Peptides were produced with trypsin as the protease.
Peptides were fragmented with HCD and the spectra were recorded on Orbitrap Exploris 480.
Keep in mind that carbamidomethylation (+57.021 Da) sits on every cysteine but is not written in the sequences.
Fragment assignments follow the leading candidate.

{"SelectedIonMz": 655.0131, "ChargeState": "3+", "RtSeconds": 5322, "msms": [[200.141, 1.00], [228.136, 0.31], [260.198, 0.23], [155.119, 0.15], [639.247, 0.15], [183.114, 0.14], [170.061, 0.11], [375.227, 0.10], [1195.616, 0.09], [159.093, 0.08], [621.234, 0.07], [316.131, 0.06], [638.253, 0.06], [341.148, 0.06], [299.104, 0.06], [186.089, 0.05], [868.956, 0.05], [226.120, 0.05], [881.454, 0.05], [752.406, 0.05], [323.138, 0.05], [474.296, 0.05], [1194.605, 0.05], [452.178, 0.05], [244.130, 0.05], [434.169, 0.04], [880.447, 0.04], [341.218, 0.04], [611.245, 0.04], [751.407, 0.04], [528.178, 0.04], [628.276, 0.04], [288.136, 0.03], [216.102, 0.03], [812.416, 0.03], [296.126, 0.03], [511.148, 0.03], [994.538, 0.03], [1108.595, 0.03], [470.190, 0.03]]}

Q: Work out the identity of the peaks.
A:
- 260.198: y2+
- 375.227: y3+
- 474.296: y4+
- 751.407: y6+
- 880.447: y7+
- 1194.605: y10+
- 228.136: b2+
- 341.218: b3+
- 752.406: b7-NH3+
- 1195.616: b11-NH3+
- 200.141: a2+
- 186.089: internal NA
- 244.130: internal DK

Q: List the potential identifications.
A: NILNADKSNLENYVDIK, 99%

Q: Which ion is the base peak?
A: You are looking at a2+ at m/z 200.141, which corresponds to the first 2 residues (NI), charge 1+, minus CO.

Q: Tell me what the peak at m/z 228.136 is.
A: The signal at m/z 228.136 corresponds to b2+, namely the first 2 residues (NI), charge 1+.

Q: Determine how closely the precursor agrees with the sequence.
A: The mass error is +5.9 ppm, as the calculated m/z is 655.0092.